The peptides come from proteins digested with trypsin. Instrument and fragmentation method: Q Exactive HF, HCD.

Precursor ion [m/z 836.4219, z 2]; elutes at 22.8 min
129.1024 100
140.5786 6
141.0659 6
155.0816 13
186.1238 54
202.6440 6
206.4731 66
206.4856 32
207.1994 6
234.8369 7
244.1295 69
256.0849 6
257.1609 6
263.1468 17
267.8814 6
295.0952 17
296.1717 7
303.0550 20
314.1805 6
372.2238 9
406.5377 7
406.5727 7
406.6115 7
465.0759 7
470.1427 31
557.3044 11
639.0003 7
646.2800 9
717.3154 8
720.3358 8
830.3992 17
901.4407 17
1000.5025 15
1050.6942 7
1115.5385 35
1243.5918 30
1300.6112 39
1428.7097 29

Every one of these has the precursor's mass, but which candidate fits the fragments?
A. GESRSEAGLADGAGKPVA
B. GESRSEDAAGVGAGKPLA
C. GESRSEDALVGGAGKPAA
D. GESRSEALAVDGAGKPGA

Option: D; peptide: GESRSEALAVDGAGKPGA. b and y ions with a match: 2 for A, 1 for B, 1 for C and 12 for D.

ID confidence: 99%
Marked peaks:
y(3)+: 244.13
b(14)+: 1300.61
b(11)+: 1115.54
b(13)+: 1243.59
b(15)+: 1428.71
b(8)+: 830.40
b(9)+: 901.44
b(10)+: 1000.50
y(7)+: 557.30
b(6)+: 646.28
y(4)+: 372.22
b(7)+: 717.32
internal GAGK: 314.18
internal AGK: 257.16